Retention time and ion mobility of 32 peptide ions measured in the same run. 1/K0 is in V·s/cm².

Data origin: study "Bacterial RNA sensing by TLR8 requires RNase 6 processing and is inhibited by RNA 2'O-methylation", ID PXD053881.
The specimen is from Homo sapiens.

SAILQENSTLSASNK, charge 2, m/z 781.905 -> 1/K0 1.009, RT 31.5 min
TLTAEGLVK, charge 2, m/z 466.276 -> 1/K0 0.820, RT 37.3 min
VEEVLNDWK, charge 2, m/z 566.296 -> 1/K0 0.877, RT 48.8 min
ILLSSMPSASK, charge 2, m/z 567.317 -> 1/K0 0.900, RT 41.5 min
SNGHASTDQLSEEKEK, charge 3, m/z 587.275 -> 1/K0 0.848, RT 6.3 min
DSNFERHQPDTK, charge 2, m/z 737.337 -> 1/K0 0.990, RT 26.4 min
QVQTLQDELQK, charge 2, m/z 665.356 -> 1/K0 0.956, RT 32.4 min
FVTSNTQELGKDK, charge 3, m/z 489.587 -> 1/K0 0.785, RT 15.0 min
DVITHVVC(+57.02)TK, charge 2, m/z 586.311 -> 1/K0 0.922, RT 25.6 min
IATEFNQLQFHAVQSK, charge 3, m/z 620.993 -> 1/K0 0.867, RT 54.7 min
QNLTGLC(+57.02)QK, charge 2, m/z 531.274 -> 1/K0 0.863, RT 16.0 min
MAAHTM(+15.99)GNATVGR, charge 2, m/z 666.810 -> 1/K0 0.945, RT 6.5 min
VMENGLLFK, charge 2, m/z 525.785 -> 1/K0 0.855, RT 52.4 min
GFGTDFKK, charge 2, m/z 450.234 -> 1/K0 0.782, RT 13.5 min
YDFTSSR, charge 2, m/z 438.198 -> 1/K0 0.794, RT 17.5 min
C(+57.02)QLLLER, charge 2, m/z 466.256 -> 1/K0 0.835, RT 32.5 min
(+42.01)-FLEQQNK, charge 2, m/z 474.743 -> 1/K0 0.806, RT 44.5 min
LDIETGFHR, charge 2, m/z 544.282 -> 1/K0 0.883, RT 35.1 min
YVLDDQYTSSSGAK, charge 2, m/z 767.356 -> 1/K0 1.020, RT 31.9 min
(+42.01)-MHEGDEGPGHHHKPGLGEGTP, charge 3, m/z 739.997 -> 1/K0 0.856, RT 12.9 min
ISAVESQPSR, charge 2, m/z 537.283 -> 1/K0 0.820, RT 9.7 min
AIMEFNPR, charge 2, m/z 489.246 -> 1/K0 0.787, RT 38.8 min
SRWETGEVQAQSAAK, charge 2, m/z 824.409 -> 1/K0 1.052, RT 16.9 min
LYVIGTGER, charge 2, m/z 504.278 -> 1/K0 0.847, RT 33.7 min
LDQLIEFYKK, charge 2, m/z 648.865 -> 1/K0 0.987, RT 52.3 min
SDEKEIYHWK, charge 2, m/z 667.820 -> 1/K0 0.973, RT 17.8 min
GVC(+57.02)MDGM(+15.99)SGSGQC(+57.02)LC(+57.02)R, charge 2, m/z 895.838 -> 1/K0 1.062, RT 23.7 min
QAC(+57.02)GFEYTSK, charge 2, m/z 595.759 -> 1/K0 0.899, RT 18.0 min
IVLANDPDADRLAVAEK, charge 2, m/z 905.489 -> 1/K0 1.122, RT 46.7 min
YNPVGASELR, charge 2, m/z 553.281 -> 1/K0 0.864, RT 28.1 min
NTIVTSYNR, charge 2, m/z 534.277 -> 1/K0 0.848, RT 16.5 min
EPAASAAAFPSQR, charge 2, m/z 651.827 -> 1/K0 0.949, RT 25.2 min